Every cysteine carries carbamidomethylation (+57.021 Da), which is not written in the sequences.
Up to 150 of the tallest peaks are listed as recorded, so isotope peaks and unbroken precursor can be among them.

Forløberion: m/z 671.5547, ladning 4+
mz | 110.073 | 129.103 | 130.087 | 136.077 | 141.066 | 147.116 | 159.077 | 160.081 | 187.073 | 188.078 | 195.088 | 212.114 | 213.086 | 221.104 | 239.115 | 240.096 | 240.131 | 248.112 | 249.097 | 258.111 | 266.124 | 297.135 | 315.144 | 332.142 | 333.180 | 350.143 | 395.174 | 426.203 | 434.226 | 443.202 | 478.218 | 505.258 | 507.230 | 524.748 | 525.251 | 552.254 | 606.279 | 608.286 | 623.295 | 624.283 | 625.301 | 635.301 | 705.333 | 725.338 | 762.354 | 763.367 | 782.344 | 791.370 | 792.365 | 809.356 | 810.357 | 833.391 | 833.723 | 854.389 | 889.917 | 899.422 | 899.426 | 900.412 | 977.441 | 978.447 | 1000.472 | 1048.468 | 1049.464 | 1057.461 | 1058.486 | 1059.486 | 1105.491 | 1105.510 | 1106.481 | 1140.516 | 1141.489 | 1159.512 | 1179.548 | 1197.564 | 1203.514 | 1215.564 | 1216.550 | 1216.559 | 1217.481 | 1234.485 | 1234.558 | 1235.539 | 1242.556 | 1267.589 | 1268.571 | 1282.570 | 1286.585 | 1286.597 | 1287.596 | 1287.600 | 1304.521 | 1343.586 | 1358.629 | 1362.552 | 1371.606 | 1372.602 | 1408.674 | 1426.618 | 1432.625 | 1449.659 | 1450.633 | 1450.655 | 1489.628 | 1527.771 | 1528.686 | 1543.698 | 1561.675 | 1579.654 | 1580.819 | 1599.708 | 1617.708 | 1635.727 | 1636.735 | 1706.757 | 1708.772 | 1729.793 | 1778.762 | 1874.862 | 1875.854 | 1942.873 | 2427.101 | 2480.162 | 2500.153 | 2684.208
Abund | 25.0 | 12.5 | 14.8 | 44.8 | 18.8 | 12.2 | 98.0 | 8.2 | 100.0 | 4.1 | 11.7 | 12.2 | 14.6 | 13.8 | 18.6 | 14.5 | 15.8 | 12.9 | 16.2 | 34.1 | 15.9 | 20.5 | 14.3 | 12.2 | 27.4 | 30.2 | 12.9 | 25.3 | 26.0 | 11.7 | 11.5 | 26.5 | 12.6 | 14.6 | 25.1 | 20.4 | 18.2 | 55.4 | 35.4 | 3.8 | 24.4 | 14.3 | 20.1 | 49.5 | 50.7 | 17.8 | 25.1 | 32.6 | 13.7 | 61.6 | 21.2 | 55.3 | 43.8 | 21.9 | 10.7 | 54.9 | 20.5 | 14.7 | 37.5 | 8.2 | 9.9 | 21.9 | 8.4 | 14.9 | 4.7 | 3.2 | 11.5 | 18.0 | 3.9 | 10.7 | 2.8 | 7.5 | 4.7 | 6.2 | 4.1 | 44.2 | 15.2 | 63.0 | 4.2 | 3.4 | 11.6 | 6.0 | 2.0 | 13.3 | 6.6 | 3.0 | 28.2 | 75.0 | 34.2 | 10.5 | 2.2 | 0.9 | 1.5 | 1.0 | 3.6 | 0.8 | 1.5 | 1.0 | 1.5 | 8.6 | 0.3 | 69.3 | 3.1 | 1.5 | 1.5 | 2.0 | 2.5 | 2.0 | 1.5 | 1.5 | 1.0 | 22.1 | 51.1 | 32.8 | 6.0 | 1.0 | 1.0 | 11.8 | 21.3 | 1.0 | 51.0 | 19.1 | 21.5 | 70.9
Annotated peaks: 147.12 y(1) +K, 333.18 y(3) +GE, 434.23 y(4) +T, 505.26 y(5) +A, 705.33 y(7) +AE, 762.35 y(8) +G, 899.42 y(9) +H, 1000.47 y(10) +T, 1215.56 y(13) +GTG, 608.29 y(13)++, 1286.60 y(14) +A, 1449.66 y(15) +Y, 725.34 y(15)++, 1635.73 y(17) +GE, 1706.76 y(18) +A, 1874.86 y(20) +PA, 187.07 b(2) +DA, 258.11 b(3) +A, 809.36 b(8), 977.44 b(10) +PA, 1048.47 b(11) +A, 524.75 b(11)++, 1105.51 b(12) +G, 1234.56 b(13) +E, 129.10 y(1)-H2O, 130.09 y(1)-NH3, 1140.52 y(12)-H2O, 1141.49 y(12)-NH3, 1197.56 y(13)-H2O, 1268.57 y(14)-H2O, 635.30 y(14)-NH3++, 1432.63 y(15)-NH3, 1561.68 y(16)-NH3, 1617.71 y(17)-H2O, 2480.16 y(26)-NH3, 240.10 b(3)-H2O, 1216.55 b(13)-H2O, 1450.66 b(15)-H2O, 159.08 a(2), 195.09 internal HG, 221.10 internal HT-H2O, 239.12 internal HT, 266.12 internal QH, 426.20 internal PAAGE, 110.07 H immonium, 136.08 Y immonium, 160.08 a(2) iso1, 188.08 b(2) iso1, 810.36 b(8) iso1, 978.45 b(10) iso1, 1049.46 b(11) iso1, 1216.56 y(13) iso1, 1287.60 y(14) iso1, 1287.60 y(14) iso1, 1875.85 y(20) iso1
Proposed sequence: DAAGQQHTPAAGEYAGTGTHGAEATGEK
Match confidence: very strong
PTMs: none
Formula: C110H167N35O44
Error: -0.3 ppm
Explained intensity: 61%
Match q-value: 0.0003
Precursor neutral mass: 2682.190 Da
Residues the ladder does not order: D1-A2, G4-T8, P9-A10, G16-G18, A22-E23, G26-E27

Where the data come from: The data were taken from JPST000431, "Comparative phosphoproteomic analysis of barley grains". Sample details: organism: Hordeum vulgare; material: seed embryo; extract: phosphopeptide enrichment (HAMMOC). Protease used: trypsin. MS/MS acquired on TripleTOF 5600.